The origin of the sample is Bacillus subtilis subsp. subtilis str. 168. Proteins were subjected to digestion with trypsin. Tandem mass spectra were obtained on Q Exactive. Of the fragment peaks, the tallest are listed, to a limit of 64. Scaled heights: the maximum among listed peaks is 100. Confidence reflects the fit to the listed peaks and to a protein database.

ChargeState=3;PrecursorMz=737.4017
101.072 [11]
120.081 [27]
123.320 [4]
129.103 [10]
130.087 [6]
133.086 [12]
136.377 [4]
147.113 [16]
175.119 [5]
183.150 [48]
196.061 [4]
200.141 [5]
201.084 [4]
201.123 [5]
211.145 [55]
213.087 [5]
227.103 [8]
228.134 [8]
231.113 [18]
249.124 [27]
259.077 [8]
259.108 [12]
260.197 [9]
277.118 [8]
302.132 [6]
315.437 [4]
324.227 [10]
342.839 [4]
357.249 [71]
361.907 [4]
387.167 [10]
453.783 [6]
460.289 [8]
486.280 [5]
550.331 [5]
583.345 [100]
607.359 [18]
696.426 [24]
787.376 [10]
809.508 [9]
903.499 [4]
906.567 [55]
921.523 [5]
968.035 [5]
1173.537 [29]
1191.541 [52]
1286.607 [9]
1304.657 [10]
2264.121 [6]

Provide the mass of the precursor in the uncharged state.
2209.183 Da, obtained as 3 × (m/z − 1.00728).

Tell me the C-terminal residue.
Lysine (K)

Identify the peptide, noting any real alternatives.
EFQSWRLEDLPIIPEPLK
ID confidence: very strong, 99%

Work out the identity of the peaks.
583.35 = y5, 357.25 = y3, 906.57 = y8, 211.15 = int LP, 1191.54 = b9, 183.15 = int LP-CO, 1173.54 = b9-H2O, 249.12 = a2, 120.08 = immonium F, 696.43 = y6, 147.11 = y1, 259.11 = b2-H2O, 101.07 = immonium Q, 129.10 = y1-H2O, 324.23 = int LPI, 387.17 = b3-H2O, 260.20 = y2, 809.51 = y7, 1286.61 = b10-H2O, 227.10 = int PE, 277.12 = b2, 130.09 = y1-NH3, 453.78 = y8^2+, 903.50 = y15^2+

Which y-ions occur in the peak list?
y1, y2, y3, y5, y6, y7, y8 and y15.

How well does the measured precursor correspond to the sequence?
Error +2.2 ppm vs. calculated m/z 737.4000.